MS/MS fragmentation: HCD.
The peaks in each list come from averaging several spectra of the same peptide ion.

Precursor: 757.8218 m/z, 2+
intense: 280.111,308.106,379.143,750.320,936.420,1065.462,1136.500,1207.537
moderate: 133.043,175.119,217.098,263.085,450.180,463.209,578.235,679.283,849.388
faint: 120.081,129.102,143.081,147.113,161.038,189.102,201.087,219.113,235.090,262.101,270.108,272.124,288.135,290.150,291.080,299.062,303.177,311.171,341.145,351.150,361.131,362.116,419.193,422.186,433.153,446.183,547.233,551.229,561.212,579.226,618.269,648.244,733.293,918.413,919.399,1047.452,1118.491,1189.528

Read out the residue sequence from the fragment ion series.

The precursor at m/z 757.8218 with charge 2+ has a neutral mass of 1513.629 Da.

Reading from the C-terminal end, the y series starts at water plus a proton (19.018):
y1 175.119: +156.101 = R
y2 303.177: +128.058 = Q
y ion 463.209: +160.032 = a gap that could be C + G
y ion 578.235: +115.026 = D
y ion 679.283: +101.048 = T
y ion 750.320: +71.037 = A
y ion 849.388: +99.068 = V
y ion 936.420: +87.032 = S
y ion 1065.462: +129.042 = E
y ion 1136.500: +71.038 = A
y ion 1207.537: +71.037 = A
The last y ion falls 307.10 short of MH+, which corresponds to a stretch that the mass alone does not identify

b series, N-terminal end first, starting from the mass of a proton (1.007):
b ion 308.106: +307.099 = a stretch that the mass alone does not identify
b ion 379.143: +71.037 = A
b ion 450.180: +71.037 = A
b ion 579.226: +129.046 = E

Combined: {307.099}AAESVATD{160.032}QR. These steps give only the mass of each gap.

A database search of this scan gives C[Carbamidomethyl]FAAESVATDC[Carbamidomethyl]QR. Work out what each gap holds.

307.099: C[Carbamidomethyl]F, 307.099 by calculation
160.032: C[Carbamidomethyl], 160.031 by calculation
Its calculated mass is 1513.629 Da, and the precursor gives 1513.629.

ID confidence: confident, 99%
Annotation:
ion	m/z
b3	379.14
a2	280.11
y8	936.42
y6	750.32
b2	308.11
y11	1207.54
y10	1136.50
y9	1065.46
y7	849.39
y5	679.28
y3	463.21
b4	450.18
a1	133.04
y4	578.24
y1	175.12
F immonium	120.08
b5	579.23
y9-H2O	1047.45
y11-H2O	1189.53
b6-H2O	648.24
a4	422.19
internal AA	143.08
internal FAAE	419.19
y10-H2O	1118.49
b3-H2O	361.13
internal FAA	290.15
a5	551.23
internal FA	219.11
b5-H2O	561.21
y8-H2O	918.41
internal AE	201.09
y2	303.18
internal AAE	272.12
b9-H2O	919.40
y6-NH3	733.29
a3	351.15
y3-NH3	446.18